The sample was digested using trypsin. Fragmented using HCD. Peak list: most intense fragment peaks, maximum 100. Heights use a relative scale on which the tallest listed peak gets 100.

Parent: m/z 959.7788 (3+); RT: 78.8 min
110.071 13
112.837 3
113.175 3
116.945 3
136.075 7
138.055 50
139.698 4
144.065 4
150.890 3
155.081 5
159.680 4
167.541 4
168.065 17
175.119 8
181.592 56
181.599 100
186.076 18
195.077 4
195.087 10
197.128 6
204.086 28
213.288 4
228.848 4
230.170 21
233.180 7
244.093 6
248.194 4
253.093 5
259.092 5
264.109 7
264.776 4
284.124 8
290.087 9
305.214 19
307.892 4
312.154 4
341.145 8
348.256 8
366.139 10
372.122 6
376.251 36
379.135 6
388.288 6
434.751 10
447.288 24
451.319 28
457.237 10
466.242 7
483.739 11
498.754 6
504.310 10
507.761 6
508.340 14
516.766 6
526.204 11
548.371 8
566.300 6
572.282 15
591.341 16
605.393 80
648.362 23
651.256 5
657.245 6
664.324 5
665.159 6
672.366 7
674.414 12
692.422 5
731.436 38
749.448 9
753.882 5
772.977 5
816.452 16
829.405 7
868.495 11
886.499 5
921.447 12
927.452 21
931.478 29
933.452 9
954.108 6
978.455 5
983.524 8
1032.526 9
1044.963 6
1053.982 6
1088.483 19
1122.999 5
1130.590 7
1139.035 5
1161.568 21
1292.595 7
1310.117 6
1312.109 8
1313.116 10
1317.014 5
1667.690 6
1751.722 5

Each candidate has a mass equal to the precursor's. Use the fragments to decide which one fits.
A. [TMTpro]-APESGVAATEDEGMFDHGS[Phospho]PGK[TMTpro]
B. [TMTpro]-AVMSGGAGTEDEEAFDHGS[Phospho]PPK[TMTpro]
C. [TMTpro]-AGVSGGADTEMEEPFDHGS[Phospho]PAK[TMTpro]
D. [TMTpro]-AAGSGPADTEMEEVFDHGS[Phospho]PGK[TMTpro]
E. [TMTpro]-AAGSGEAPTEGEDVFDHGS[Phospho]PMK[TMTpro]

[TMTpro]-AAGSGPADTEMEEVFDHGS[Phospho]PGK[TMTpro], choice D. Counting the matched b and y ions gives 6 for A, 3 for B, 2 for C, 15 for D and 6 for E.

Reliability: 99%
Fragment annotation: y3 605.39 | y5-H3PO4 731.44 | b1 376.25 | b8 931.48 | y1 451.32 | b2 447.29 | b5 648.36 | b10 1161.57 | intact tag 305.21 | b4 591.34 | b7 816.45 | y2 508.34 | imm H 110.07 | y4-H3PO4 674.41 | y6++ 483.74 | y6-H3PO4 868.50 | b3 504.31 | y6-H3PO4++ 434.75 | b9 1032.53 | a1 348.26 | y7-H3PO4 983.52 | internal-GPAD 341.15 | internal-PAD 284.12 | y5 829.41 | y8-H3PO4 1130.59 | precursor-NH3+++ 954.11 | y9++ 664.32